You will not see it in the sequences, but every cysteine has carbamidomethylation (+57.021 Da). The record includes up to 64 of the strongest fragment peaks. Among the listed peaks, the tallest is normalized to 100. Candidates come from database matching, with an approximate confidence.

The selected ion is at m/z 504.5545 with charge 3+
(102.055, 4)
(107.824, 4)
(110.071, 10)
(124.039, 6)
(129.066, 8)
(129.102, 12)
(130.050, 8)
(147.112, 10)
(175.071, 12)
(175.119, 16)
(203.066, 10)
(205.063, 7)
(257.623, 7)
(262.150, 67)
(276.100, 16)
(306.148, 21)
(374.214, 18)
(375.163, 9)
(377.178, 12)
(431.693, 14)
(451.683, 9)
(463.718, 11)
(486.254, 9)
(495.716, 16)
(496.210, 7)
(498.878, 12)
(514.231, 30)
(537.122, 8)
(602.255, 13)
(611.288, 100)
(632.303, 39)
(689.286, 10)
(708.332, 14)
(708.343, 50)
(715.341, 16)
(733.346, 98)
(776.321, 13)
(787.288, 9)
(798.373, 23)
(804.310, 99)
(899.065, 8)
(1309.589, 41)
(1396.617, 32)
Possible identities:
- DSSDRENPPHDSR - 0.99
Mods: none; Elemental formula: C58H90N22O26; Cleavages seen: 8 of 12; Precursor neutral mass: 1510.642 Da
Peak assignments: 102.06 imm E; 110.07 imm H; 175.07 a(2); 175.12 y(1); 203.07 b(2); 257.62 y(4)^2; 262.15 y(2); 306.15 y(5)^2; 377.18 y(3); 498.88 p-NH3^3; 514.23 y(4); 611.29 y(5); 708.34 y(6); 776.32 a(7); 787.29 b(7)-NH3; 804.31 b(7); 1309.59 y(11); 1396.62 y(12)

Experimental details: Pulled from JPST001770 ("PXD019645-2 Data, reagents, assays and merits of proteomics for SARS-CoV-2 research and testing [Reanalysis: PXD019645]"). Proteins were cut into peptides with trypsin. Source instrument: Orbitrap Fusion Lumos.